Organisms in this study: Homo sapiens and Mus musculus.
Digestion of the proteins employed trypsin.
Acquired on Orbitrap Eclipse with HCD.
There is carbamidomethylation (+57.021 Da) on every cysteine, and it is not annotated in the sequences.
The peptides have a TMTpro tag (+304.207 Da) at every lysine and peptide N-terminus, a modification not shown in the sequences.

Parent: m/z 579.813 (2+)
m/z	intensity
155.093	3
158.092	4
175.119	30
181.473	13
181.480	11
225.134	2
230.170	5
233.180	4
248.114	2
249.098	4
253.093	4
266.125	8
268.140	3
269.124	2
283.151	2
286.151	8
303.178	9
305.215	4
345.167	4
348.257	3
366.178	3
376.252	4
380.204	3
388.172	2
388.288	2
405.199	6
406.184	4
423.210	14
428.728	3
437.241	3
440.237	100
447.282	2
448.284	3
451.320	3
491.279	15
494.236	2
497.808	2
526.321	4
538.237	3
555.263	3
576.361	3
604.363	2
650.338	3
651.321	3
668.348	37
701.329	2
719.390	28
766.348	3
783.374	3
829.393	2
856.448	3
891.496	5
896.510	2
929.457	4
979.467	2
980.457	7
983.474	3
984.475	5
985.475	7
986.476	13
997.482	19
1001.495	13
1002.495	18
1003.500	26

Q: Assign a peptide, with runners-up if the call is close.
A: ADLDHQR
Confidence: almost certain, 99%

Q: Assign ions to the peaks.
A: 158.092 = y1-NH3; 175.119 = y1; 253.093 = internal-DH; 266.125 = internal-HQ; 286.151 = y2-NH3; 303.178 = y2; 305.215 = cleaved tag; 348.257 = a1; 366.178 = internal-LDH; 376.252 = b1; 423.210 = y3-NH3; 428.728 = b5(2+); 440.237 = y3; 491.279 = b2; 494.236 = internal-LDHQ; 538.237 = y4-NH3; 555.263 = y4; 604.363 = b3; 650.338 = y5-H2O; 651.321 = y5-NH3; 668.348 = y5; 719.390 = b4; 766.348 = y6-NH3; 783.374 = y6; 856.448 = b5

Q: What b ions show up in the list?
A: b1, b2, b3, b4 and b5.

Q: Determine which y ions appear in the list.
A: y1, y2, y3, y4, y5 and y6.

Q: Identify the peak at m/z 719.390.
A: What appears at m/z 719.390 is b4, namely the first 4 residues (ADLD), charge 1+.